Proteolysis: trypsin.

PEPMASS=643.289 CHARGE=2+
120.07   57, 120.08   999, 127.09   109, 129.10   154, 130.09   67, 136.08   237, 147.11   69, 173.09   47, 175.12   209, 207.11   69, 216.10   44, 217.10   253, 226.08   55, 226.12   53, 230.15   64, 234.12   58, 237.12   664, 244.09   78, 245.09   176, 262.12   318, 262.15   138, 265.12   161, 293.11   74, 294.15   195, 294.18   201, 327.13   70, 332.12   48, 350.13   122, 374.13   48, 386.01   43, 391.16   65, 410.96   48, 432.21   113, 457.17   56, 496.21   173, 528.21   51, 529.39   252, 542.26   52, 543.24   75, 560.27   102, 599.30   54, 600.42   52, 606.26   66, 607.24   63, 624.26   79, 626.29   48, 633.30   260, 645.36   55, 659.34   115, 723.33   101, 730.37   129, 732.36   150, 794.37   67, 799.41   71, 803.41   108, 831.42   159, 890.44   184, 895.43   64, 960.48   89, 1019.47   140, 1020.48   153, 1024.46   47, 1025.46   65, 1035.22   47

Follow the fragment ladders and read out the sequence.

The precursor has m/z 643.289 and charge 2+, which gives a neutral mass of 1284.563 Da.

y ions: C-terminus first, starting mass water plus a proton (19.018):
y1 147.11: +128.09 = K
y2 294.15: +147.04 = M(+15.99)
y4 496.21: +202.06 = a gap that could be A + M, or C + V, or D + S
y5 624.26: +128.05 = Q
y6 723.33: +99.07 = V
y7 794.37: +71.04 = A
y8 895.43: +101.06 = T
y9 1024.46: +129.03 = E
From the final y ion to the full peptide (MH+): 261.11 = a gap that could be F + N

b series, read from the N-terminus, beginning at a proton (1.007):
b2 262.12: +261.11 = a gap that could be F + N
b3 391.16: +129.04 = E

Partial sequence: [261.11]ETAVQ[202.06]M(ox)K.

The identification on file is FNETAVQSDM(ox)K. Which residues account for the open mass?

- FN: calculated 261.111, observed 261.11
- SD: calculated 202.059, observed 202.06
Whole peptide: calculated 1284.566 Da, measured 1284.563.

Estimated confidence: very high
Interpreted peaks: 120.08 = imm F | 129.10 = y1-H2O | 130.09 = y1-NH3 | 147.11 = y1 | 230.15 = y2-CH4SO | 234.12 = a2 | 245.09 = b2-NH3 | 262.12 = b2 | 294.15 = y2 | 374.13 = b3-NH3 | 391.16 = b3 | 432.21 = y4-CH4SO | 496.21 = y4 | 560.27 = y5-CH4SO | 606.26 = y5-H2O | 607.24 = y5-NH3 | 624.26 = y5 | 659.34 = y6-CH4SO | 723.33 = y6 | 730.37 = y7-CH4SO | 794.37 = y7 | 895.43 = y8 | 1024.46 = y9